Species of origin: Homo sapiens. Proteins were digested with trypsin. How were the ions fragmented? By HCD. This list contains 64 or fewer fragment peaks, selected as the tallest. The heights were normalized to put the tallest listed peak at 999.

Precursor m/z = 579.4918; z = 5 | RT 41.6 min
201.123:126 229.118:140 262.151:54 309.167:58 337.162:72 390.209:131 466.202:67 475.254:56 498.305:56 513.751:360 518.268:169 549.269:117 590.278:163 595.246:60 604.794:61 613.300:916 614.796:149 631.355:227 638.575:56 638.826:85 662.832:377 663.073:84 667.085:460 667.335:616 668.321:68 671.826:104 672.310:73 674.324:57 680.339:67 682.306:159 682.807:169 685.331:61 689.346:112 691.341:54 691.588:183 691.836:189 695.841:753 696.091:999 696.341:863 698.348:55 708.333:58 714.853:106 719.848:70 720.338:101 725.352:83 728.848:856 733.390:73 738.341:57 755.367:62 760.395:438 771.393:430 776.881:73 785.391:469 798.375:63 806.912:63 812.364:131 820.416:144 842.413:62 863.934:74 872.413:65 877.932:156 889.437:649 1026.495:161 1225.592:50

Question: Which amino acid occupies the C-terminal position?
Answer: Residue: arginine (R).

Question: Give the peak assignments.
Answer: 262.151 -> y2 | 390.209 -> y3 | 518.268 -> y4 | 631.355 -> y5 | 760.395 -> y6 | 889.437 -> y7 | 1026.495 -> y8 | 513.751 -> y8²⁺ | 549.269 -> y9²⁺ | 1225.592 -> y11 | 613.300 -> y11²⁺ | 662.832 -> y12²⁺ | 229.118 -> b2 | 785.391 -> b7 | 671.826 -> b12²⁺ | 728.848 -> b13²⁺ | 872.413 -> y7-NH3 | 719.848 -> b13-H2O²⁺ | 720.338 -> b13-NH3²⁺ | 776.881 -> b14-NH3²⁺ | 201.123 -> a2 | 337.162 -> internal-GAAH

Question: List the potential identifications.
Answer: LDNARQSAERNSNLVGAAHEELQQSR
Probability correct: 0.99